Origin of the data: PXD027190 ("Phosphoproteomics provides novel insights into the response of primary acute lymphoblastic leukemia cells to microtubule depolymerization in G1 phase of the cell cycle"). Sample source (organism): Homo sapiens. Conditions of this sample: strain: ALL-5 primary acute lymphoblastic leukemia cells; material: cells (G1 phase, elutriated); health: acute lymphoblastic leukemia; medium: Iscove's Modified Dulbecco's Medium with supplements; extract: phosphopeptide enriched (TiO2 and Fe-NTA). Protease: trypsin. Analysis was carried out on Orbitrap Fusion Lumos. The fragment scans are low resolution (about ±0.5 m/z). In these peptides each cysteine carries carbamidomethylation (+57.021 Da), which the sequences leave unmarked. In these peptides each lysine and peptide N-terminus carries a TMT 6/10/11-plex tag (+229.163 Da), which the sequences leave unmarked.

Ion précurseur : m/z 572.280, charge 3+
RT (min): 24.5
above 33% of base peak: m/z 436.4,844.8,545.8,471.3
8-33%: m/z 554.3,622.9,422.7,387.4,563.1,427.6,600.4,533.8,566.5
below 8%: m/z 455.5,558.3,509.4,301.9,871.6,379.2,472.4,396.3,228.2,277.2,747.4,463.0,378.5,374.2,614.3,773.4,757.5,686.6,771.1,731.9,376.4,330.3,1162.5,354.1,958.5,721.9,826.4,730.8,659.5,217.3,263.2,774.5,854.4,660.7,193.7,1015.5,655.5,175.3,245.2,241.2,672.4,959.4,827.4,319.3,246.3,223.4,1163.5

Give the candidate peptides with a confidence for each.
1) RS(ph)FGNPFEPQAR | secure

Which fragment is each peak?
| m/z | ion |
|---|---|
| 844.8 | y7 |
| 471.3 | y4 |
| 622.9 | b8++ |
| 422.7 | y7++ |
| 387.4 | b5-H3PO4++ |
| 600.4 | y5 |
| 566.5 | precursor-H2O+++ |
| 455.5 | b2-H3PO4 |
| 558.3 | b7++ |
| 509.4 | b7-H3PO4++ |
| 301.9 | b3-H3PO4++ |
| 871.6 | b5 |
| 379.2 | b4++ |
| 472.4 | y4 13C |
| 277.2 | b2++ |
| 747.4 | y6 |
| 773.4 | b5-H3PO4 |
| 757.5 | b4 |
| 686.6 | b10-H3PO4++ |
| 771.1 | b11++ |
| 330.3 | b4-H3PO4++ |
| 1162.5 | y10 |
| 958.5 | y8 |
| 721.9 | b11-H3PO4++ |
| 659.5 | b4-H3PO4 |
| 774.5 | b5-H3PO4 13C |
| 854.4 | b5-NH3 |
| 959.4 | y8 13C |
| 1163.5 | y10 13C |

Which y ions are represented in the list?
y4, y5, y6, y7, y8 and y10.

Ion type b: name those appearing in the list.
b2, b4, b5, b7, b8 and b11.

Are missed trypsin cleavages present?
1, after R1.